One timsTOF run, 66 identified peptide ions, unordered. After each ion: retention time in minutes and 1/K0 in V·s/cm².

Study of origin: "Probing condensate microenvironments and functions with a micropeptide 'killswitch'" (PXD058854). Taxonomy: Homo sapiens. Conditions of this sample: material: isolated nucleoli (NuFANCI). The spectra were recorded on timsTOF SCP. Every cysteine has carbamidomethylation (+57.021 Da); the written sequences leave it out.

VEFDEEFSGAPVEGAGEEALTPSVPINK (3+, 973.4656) RT 46.5 min; 1/K0 = 1.042
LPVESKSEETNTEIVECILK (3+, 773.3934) RT 42.3 min; 1/K0 = 0.914
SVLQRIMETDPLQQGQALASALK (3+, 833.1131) RT 55.7 min; 1/K0 = 0.965
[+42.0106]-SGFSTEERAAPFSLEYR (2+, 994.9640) RT 42.3 min; 1/K0 = 1.196
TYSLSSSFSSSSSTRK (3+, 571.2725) RT 22.8 min; 1/K0 = 0.859
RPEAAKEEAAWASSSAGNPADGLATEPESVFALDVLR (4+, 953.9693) RT 52.2 min; 1/K0 = 0.963
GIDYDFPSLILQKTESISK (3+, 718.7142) RT 53.3 min; 1/K0 = 0.888
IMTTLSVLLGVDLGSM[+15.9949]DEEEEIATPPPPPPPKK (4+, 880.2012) RT 57.6 min; 1/K0 = 1.108
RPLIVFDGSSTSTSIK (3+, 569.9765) RT 34.8 min; 1/K0 = 0.881
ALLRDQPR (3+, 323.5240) RT 13.9 min; 1/K0 = 0.654
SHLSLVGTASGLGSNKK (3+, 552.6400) RT 23.8 min; 1/K0 = 0.883
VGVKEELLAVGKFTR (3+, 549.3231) RT 37.4 min; 1/K0 = 0.863
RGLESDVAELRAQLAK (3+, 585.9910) RT 38.1 min; 1/K0 = 0.823
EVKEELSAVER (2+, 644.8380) RT 19.3 min; 1/K0 = 0.932
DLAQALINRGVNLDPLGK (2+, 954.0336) RT 50.9 min; 1/K0 = 1.216
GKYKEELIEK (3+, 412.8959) RT 13.8 min; 1/K0 = 0.690
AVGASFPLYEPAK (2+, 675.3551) RT 37.5 min; 1/K0 = 0.966
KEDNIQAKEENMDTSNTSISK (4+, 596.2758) RT 16.0 min; 1/K0 = 0.854
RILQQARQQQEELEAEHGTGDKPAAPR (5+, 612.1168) RT 19.1 min; 1/K0 = 0.879
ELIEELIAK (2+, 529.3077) RT 42.1 min; 1/K0 = 0.856
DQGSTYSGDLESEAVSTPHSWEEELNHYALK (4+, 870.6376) RT 46.7 min; 1/K0 = 1.051
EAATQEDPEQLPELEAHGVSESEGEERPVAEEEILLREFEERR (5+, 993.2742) RT 46.1 min; 1/K0 = 1.098
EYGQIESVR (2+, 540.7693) RT 19.1 min; 1/K0 = 0.864
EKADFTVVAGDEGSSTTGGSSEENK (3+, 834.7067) RT 22.6 min; 1/K0 = 0.952
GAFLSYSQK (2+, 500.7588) RT 24.9 min; 1/K0 = 0.814
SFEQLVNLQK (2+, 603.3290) RT 37.6 min; 1/K0 = 0.916
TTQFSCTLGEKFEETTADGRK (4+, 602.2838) RT 31.5 min; 1/K0 = 0.856
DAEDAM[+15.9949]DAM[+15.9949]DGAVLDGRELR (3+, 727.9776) RT 42.5 min; 1/K0 = 0.968
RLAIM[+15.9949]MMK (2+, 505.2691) RT 26.2 min; 1/K0 = 0.853
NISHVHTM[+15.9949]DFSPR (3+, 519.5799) RT 16.3 min; 1/K0 = 0.844
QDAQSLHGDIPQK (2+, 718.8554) RT 15.7 min; 1/K0 = 0.984
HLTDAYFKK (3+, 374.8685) RT 17.1 min; 1/K0 = 0.693
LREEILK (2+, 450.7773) RT 19.3 min; 1/K0 = 0.814
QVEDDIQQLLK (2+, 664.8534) RT 41.4 min; 1/K0 = 0.979
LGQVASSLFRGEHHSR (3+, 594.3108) RT 21.9 min; 1/K0 = 0.853
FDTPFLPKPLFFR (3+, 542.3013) RT 54.6 min; 1/K0 = 0.818
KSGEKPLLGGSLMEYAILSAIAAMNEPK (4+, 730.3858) RT 63.0 min; 1/K0 = 1.025
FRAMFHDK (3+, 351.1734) RT 16.0 min; 1/K0 = 0.667
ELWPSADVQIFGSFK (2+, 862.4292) RT 55.7 min; 1/K0 = 1.092
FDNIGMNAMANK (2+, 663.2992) RT 29.3 min; 1/K0 = 0.941
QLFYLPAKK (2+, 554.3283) RT 31.3 min; 1/K0 = 0.886
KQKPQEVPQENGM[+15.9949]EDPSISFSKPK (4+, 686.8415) RT 21.3 min; 1/K0 = 0.907
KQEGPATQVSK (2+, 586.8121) RT 10.9 min; 1/K0 = 0.846
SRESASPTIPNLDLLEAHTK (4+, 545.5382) RT 40.1 min; 1/K0 = 0.827
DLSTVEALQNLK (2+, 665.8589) RT 40.8 min; 1/K0 = 1.002
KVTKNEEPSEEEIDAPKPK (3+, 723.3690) RT 14.5 min; 1/K0 = 0.939
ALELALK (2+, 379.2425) RT 32.2 min; 1/K0 = 0.724
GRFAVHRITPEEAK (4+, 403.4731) RT 16.1 min; 1/K0 = 0.740
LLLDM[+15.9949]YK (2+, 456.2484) RT 30.5 min; 1/K0 = 0.802
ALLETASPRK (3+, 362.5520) RT 22.6 min; 1/K0 = 0.687
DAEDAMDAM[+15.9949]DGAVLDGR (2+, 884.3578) RT 40.8 min; 1/K0 = 1.060
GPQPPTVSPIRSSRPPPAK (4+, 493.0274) RT 19.4 min; 1/K0 = 0.825
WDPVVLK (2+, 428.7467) RT 35.0 min; 1/K0 = 0.776
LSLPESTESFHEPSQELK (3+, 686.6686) RT 34.9 min; 1/K0 = 0.878
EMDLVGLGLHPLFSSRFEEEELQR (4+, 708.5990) RT 52.7 min; 1/K0 = 0.978
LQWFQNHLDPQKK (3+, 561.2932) RT 30.0 min; 1/K0 = 0.799
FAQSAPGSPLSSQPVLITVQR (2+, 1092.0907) RT 42.7 min; 1/K0 = 1.219
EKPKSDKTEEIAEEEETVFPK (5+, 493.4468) RT 28.6 min; 1/K0 = 0.811
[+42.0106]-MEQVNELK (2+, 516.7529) RT 31.6 min; 1/K0 = 0.854
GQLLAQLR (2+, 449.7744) RT 30.2 min; 1/K0 = 0.816
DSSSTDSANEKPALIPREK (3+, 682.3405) RT 18.6 min; 1/K0 = 0.927
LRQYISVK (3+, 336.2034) RT 18.9 min; 1/K0 = 0.665
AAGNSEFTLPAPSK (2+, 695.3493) RT 30.9 min; 1/K0 = 0.964
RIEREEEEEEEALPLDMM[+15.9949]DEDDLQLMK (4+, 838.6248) RT 43.6 min; 1/K0 = 0.871
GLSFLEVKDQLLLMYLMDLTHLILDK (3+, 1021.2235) RT 64.6 min; 1/K0 = 1.236
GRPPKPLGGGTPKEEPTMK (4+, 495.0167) RT 14.8 min; 1/K0 = 0.843